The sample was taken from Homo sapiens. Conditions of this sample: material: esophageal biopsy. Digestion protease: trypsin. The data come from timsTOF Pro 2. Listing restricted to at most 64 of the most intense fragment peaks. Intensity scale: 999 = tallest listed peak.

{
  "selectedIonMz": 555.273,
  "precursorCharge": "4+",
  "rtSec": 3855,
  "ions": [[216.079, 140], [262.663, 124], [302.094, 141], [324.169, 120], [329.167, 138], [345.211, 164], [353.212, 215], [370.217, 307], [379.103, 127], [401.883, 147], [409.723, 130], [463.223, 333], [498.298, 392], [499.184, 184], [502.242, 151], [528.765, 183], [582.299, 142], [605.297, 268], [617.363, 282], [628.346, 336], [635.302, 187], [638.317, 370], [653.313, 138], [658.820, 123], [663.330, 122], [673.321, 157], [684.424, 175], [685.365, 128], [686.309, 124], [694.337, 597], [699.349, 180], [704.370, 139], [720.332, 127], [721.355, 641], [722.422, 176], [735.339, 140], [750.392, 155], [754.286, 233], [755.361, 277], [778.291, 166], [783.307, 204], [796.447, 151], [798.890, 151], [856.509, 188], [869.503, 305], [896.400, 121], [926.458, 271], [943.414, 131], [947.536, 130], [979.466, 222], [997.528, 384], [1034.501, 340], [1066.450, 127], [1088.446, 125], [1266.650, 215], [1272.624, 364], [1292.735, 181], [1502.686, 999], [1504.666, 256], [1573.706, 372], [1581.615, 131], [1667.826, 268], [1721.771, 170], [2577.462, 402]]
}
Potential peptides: {"KQIQFADDM[Oxidation]QEFTKFPTK": "90%"}
Modifications: oxidation on M9
Chemical formula: C100H152N24O31S
Calculated mass: 2217.0776 Da
Backbone bonds with an ion: 7 of 17
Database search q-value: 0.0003
Species: Homo sapiens
Neutral mass: 2217.063 Da
Peak annotations: 302.09 internal ADD, 345.21 y3, 353.21 b3-NH3, 463.22 y11 3+, 498.30 b4, 628.35 b5-NH3, 694.34 y11 2+, 997.53 y8, 1272.62 y10, 1502.69 y12, 1573.71 y13